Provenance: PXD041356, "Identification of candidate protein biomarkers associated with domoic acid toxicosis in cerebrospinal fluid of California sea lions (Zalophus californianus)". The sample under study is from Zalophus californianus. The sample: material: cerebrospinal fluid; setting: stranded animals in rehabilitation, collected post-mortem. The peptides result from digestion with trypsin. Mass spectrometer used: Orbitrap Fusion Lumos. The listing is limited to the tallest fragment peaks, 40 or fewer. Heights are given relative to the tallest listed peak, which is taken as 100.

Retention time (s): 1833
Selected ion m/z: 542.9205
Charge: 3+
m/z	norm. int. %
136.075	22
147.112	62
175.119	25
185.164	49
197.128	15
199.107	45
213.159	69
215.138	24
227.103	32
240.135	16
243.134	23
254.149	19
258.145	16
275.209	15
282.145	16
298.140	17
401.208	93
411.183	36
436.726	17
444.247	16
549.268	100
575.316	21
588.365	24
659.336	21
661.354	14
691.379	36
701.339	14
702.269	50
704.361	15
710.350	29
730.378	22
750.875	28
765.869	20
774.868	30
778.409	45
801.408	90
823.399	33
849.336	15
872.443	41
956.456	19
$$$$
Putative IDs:
  TSSHSSDFSCAELKK - 0.90
Modifications: none
Calculated monoisotopic mass: 1625.7355 Da
Intensity explained: 19%
Organism: Zalophus californianus
Order not shown by the fragments: T1-D7, A11-L13
Identified fragments:
147.112	y1
275.209	y2
588.365	y5
691.379	y6
778.409	y7
702.269	b7
849.336	b8